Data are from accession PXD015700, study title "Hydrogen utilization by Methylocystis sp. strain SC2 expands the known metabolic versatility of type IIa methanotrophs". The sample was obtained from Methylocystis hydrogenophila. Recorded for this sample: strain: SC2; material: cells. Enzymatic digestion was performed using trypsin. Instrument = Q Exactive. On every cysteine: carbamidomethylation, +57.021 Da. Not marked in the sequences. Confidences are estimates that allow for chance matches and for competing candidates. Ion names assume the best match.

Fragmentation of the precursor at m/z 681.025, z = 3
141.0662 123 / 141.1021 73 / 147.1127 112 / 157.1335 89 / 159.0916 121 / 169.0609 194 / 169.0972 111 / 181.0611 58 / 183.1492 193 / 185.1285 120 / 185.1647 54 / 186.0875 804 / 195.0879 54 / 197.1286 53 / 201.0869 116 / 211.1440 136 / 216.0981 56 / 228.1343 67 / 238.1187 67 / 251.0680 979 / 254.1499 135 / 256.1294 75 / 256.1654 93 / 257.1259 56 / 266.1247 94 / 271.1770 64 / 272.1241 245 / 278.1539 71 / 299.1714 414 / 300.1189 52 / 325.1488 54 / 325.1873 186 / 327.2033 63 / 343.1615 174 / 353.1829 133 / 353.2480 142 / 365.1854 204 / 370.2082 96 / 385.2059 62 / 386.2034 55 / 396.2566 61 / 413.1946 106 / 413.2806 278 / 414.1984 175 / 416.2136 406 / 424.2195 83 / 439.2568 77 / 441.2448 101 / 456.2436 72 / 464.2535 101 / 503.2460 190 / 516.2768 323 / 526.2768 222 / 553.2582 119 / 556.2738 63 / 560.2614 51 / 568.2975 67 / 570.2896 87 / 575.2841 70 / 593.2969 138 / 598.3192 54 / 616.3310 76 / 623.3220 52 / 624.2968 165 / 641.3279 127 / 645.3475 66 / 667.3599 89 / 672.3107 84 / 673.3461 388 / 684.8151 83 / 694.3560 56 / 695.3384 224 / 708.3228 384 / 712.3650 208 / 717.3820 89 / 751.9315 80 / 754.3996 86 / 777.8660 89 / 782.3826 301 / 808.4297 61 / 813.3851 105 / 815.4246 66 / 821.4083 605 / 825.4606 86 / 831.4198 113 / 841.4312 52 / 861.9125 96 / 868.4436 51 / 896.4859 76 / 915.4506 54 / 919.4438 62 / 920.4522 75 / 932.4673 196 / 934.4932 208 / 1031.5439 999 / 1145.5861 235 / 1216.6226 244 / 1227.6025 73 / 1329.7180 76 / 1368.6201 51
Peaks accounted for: 147.1127 (y(1) +K); 278.1539 (y(2) +M); 365.1854 (y(3) +S); 464.2535 (y(4) +V); 593.2969 (y(5) +E); 708.3228 (y(6) +D); 821.4083 (y(7) +L); 934.4932 (y(8) +L); 1031.5439 (y(9) +P); 516.2768 (y(9)++); 1145.5861 (y(10) +N); 1216.6226 (y(11) +A); 1329.7180 (y(12) +I); 186.0875 (b(2) +AN); 299.1714 (b(3) +L); 370.2082 (b(4) +A); 441.2448 (b(5) +A); 570.2896 (b(6) +E); 641.3279 (b(7) +A); 712.3650 (b(8) +A); 896.4859 (b(10) +IA); 575.2841 (y(5)-H2O); 169.0609 (b(2)-NH3); 353.1829 (b(4)-NH3); 424.2195 (b(5)-NH3); 553.2582 (b(6)-NH3); 623.3220 (b(7)-H2O); 624.2968 (b(7)-NH3); 694.3560 (b(8)-H2O); 695.3384 (b(8)-NH3); 271.1770 (a(3)); 157.1335 (internal LA-CO); 183.1492 (internal PL-CO); 185.1285 (internal LA); 201.0869 (internal AE); 211.1440 (internal PL); 228.1343 (internal NL); 256.1654 (internal LAA); 272.1241 (internal AAE); 325.1873 (internal NPL); 327.2033 (internal AAIA); 343.1615 (internal AAEA); 385.2059 (internal LAAE); 439.2568 (internal PLLD); 568.2975 (internal PLLDE)
Putative IDs:
1. ANLAAEAAIANPLLDEVSMK, 99%
PTMs: none | Chemical formula: C88H149N23O30S | Calculated mass: 2040.0561 Da | Share of listed intensity explained: 56% | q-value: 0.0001 | Stretches of unproven order: A1-N2